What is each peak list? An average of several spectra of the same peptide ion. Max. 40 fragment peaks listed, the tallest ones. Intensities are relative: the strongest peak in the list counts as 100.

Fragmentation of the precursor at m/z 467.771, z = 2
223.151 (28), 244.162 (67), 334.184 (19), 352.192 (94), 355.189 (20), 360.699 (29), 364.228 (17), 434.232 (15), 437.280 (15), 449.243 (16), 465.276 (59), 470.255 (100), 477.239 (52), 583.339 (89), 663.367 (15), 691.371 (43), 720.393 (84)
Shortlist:
1) TLHLPEPK (near certain)
Mods: none | Elemental formula: C43H71N11O12 | Calculated monoisotopic mass: 933.5284 Da | Share of listed intensity explained: 92% | Bond coverage: 4 of 7 | Residues the ladder does not order: T1-L2, P5-E6, P7-K8
Labelled peaks: 470.26 y4, 352.19 b3, 583.34 y5, 720.39 y6, 244.16 y2, 465.28 b4, 477.24 HLPE internal, 691.37 b6, 360.70 y6²⁺, 355.19 y3-H2O, 334.18 b3-H2O, 364.23 LHL internal, 663.37 a6, 437.28 a4

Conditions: The biological material was derived from Zea mays. Fragmentation was done with CID.